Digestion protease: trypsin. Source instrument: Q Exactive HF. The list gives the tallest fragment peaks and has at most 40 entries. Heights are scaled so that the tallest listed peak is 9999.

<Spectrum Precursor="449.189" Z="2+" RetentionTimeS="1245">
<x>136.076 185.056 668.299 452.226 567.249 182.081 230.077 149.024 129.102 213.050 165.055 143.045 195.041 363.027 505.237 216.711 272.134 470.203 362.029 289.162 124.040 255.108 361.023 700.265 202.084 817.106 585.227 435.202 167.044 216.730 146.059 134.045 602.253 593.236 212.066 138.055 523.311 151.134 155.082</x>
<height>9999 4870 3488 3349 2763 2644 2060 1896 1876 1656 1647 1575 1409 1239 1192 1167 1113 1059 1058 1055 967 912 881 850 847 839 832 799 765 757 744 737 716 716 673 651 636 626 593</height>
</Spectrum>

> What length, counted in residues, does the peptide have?
7 residues in total.

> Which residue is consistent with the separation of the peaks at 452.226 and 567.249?
The peaks are 115.023 apart, matching aspartate (D) with residue mass 115.027.

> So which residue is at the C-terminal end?
Tyrosine, symbol Y.

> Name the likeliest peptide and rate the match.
{"DNTDRNY": "99%"}

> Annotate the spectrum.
{"immonium Y": 136.076, "y1": 182.081, "a2": 202.084, "b2-H2O": 212.066, "b2-NH3": 213.050, "b2": 230.077, "internal DR": 272.134, "y3-NH3": 435.202, "y3": 452.226, "y4": 567.249, "b5-NH3": 585.227, "b5": 602.253, "y5": 668.299}

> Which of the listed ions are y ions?
y1, y3, y4 and y5.

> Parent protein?
Multicopper oxidase abr1 (abr1, Q4WZB4, Aspergillus fumigatus), residues 266 to 272 (shared; other genes: 4).